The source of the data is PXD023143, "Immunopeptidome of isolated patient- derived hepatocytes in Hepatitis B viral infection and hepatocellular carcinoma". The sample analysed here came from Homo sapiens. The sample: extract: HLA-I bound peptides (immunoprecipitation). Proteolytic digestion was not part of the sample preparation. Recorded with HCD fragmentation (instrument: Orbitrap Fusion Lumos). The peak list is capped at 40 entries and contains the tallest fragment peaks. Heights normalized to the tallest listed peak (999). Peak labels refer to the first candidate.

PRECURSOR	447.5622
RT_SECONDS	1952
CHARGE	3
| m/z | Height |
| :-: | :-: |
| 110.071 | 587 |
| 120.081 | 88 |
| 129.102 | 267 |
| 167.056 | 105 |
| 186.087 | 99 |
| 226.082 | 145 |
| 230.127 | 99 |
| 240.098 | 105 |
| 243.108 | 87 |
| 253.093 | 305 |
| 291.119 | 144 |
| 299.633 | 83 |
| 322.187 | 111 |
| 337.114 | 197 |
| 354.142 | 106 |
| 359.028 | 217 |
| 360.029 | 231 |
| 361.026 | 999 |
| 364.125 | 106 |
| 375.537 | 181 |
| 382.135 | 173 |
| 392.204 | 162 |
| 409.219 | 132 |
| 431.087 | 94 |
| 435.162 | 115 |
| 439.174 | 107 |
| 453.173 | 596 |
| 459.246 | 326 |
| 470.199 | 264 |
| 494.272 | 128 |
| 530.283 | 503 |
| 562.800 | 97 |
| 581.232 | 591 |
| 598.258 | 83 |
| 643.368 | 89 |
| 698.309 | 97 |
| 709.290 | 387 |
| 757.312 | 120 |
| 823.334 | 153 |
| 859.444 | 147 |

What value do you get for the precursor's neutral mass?
Neutral mass = 3 × (m/z − 1.00728) = 1339.665 Da.

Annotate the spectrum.
* 110.071 = immonium H
* 120.081 = immonium F
* 230.127 = y3²⁺
* 322.187 = y2
* 354.142 = b3
* 375.537 = y9³⁺
* 409.219 = y10³⁺
* 459.246 = y3
* 494.272 = y8²⁺
* 530.283 = y4
* 562.800 = y9²⁺
* 643.368 = y5
* 698.309 = b6
* 859.444 = y7

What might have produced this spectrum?
DTHKSEIAHRF (firm)